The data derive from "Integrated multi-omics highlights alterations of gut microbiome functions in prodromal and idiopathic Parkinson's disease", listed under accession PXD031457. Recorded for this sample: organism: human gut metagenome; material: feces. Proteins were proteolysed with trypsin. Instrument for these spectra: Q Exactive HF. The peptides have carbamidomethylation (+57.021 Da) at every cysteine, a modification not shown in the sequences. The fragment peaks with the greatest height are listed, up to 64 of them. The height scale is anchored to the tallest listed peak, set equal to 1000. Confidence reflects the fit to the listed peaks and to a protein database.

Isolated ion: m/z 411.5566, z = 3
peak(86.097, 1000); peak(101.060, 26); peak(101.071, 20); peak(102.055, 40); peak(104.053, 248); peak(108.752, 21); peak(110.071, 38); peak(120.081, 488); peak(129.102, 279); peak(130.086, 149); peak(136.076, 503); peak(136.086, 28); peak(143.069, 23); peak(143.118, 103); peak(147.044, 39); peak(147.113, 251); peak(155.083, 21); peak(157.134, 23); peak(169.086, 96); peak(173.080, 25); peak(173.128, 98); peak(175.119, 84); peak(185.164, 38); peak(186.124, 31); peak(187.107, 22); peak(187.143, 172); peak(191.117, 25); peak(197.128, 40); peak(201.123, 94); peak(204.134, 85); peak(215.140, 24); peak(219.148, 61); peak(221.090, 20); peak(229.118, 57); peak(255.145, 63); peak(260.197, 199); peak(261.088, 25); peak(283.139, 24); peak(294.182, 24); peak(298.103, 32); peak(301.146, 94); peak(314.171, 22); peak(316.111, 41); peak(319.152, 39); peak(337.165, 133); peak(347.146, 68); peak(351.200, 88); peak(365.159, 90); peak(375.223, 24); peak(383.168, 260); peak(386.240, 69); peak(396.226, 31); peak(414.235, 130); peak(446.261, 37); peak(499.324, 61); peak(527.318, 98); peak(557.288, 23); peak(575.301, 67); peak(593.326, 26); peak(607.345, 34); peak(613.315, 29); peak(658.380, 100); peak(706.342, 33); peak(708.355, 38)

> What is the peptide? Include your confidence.
1. KGDLLMEADLK (0.99)

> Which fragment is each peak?
imm. L/I (86.097) | imm. E (102.055) | imm. M (104.053) | y(1)-H2O (129.102) | y(1)-NH3 (130.086) | y(1) (147.113) | b(2) (186.124) | int. DL-CO (201.123) | int. DL (229.118) | y(2) (260.197) | int. ME (261.088) | b(3)-H2O (283.139) | int. EAD-H2O (298.103) | b(3) (301.146) | int. EAD (316.111) | y(3) (375.223) | a(4) (386.240) | b(4)-H2O (396.226) | b(4) (414.235) | y(4) (446.261) | a(5) (499.324) | b(5) (527.318) | y(5)-H2O (557.288) | y(5) (575.301) | y(6) (706.342)

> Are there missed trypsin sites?
n = 1; after K1.

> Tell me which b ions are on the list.
b2, b3, b4 and b5.

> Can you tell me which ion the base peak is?
The ion imm. L/I accounts for m/z 86.097: the immonium ion of leucine or isoleucine.

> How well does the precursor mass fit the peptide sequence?
We calculate m/z 411.5567, so the error is -0.2 ppm.